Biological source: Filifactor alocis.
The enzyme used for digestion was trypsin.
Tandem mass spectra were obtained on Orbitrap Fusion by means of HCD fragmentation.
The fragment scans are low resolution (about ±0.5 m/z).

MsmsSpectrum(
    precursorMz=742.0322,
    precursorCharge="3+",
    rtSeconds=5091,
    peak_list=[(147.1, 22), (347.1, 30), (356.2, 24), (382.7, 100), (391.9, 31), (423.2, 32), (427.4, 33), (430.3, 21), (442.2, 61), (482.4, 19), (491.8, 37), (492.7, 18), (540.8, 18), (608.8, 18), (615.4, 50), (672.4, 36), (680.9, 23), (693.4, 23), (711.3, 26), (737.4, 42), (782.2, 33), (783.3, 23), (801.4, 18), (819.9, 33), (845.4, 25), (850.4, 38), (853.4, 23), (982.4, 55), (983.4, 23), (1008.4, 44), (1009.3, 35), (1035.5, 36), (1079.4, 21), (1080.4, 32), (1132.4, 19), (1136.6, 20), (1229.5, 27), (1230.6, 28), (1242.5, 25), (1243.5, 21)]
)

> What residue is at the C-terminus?
Lysine, written K.

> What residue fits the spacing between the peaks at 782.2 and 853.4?
The observed gap, 71.2, agrees with the residue mass of alanine (A), 71.0.

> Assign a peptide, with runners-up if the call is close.
1. RAVDPATAAEYAYQMYYLK: 99%

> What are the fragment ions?
- 442.2: b4
- 982.4: b10
- 1008.4: y7
- 491.8: b10++
- 1009.3: y7 13C
- 819.9: b15++
- 427.4: b9++
- 782.2: b8
- 423.2: y3
- 391.9: b8++
- 711.3: b7
- 845.4: y6
- 1242.5: y9
- 356.2: b7++
- 853.4: b9
- 693.4: b7-H2O
- 983.4: b10 13C
- 147.1: y1
- 1243.5: y9 13C
- 1079.4: y8
- 608.8: b12++

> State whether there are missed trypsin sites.
Cleavage did not occur after R1; the total is 1.

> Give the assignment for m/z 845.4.
Ion: y6. m/z: 845.4. Corresponds to the last 6 residues (QMYYLK), charge 1+.